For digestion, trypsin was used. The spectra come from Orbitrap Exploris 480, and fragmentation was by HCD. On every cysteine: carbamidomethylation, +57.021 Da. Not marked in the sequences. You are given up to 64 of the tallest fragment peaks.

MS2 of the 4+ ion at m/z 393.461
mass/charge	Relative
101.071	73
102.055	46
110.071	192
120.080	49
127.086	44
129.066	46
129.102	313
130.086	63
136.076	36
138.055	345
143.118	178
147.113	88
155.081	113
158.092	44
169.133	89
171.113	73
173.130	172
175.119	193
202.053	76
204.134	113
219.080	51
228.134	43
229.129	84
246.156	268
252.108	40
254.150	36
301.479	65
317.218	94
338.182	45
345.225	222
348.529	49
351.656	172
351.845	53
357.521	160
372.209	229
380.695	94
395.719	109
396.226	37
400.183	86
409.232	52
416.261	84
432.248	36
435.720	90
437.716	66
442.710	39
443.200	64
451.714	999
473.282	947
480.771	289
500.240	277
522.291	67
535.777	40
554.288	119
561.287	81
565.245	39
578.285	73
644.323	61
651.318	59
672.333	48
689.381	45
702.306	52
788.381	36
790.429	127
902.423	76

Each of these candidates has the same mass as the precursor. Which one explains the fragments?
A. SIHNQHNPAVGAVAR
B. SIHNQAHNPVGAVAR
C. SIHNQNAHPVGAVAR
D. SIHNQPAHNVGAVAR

Final answer: B, SIHNQAHNPVGAVAR.

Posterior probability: 99%
Fragment assignments: y1 (175.119), y2 (246.156), y3 (345.225), y4 (416.261), y5 (473.282), b3 (338.182), b6 (651.318), b7 (788.381), b8 (902.423), b8^2 (451.714), b8^3 (301.479), b9^2 (500.240), b11^2 (578.285), y1-NH3 (158.092), y2-NH3 (229.129), b8-H2O^2 (442.710), b8-NH3^2 (443.200), a2 (173.130), int. GA (129.066), int. AV-CO (143.118), int. AV (171.113), int. VGA (228.134), int. HN (252.108), int. PVG (254.150), Q immonium (101.071), H immonium (110.071)
Probably mixed in: AM(+15.99)GITKEDIGK, 3+, precursor 393.54. Ions: y1 (147.113), y2 (204.134), b2 (219.080), y3 (317.218), y4 (432.248), y5 (561.287), y6 (689.381), y7 (790.429)